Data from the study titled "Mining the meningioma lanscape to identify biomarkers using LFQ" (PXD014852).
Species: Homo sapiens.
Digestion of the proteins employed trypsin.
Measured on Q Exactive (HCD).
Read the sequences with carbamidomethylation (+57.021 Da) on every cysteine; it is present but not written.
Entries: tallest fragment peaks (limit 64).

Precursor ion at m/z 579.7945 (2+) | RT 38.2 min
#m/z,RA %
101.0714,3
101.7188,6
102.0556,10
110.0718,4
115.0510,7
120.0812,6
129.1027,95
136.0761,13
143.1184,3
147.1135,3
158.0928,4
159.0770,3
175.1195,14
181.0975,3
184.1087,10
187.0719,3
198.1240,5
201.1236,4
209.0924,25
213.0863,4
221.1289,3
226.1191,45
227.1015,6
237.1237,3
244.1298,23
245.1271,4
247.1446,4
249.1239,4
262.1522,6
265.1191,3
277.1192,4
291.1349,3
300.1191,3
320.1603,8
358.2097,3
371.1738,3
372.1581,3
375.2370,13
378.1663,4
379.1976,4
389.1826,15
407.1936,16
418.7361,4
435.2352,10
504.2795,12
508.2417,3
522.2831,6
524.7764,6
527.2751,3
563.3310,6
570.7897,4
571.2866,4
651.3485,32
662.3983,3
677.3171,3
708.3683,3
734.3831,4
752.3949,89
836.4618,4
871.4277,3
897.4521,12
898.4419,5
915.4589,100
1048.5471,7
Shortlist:
- DKYTFELSR | firm
Modifications: none
Molecular formula: C52H79N13O17
Theoretical neutral mass: 1157.5717 Da
Explained intensity: 64%
Bond coverage: 8 of 8
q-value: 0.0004
Source protein: Vitamin D-binding protein (GC, P02774)
Protein positions: 344-352
Neutral mass: 1157.574 Da
Peptide ends: one end was not made by the enzyme
Ions assigned: y1 at 175.12; y2 at 262.15; y3 at 375.24; y4 at 504.28; y5 at 651.35; y6 at 752.39; y7 at 915.46; y8 2+ at 522.28; b2 at 244.13; b3 at 407.19; b4 at 508.24; y1-NH3 at 158.09; y2-NH3 at 245.13; y3-NH3 at 358.21; y6-H2O at 734.38; y7-NH3 at 898.44; b2-H2O at 226.12; b2-NH3 at 227.10; b3-H2O at 389.18; a3 at 379.20; parent-H2O 2+ at 570.79; parent-NH3 2+ at 571.29; internal LS at 201.12; internal TF-CO at 221.13; internal YT-CO at 237.12; internal TF at 249.12; internal YT at 265.12; internal FE at 277.12; internal TFE at 378.17; E immonium at 102.06; F immonium at 120.08; Y immonium at 136.08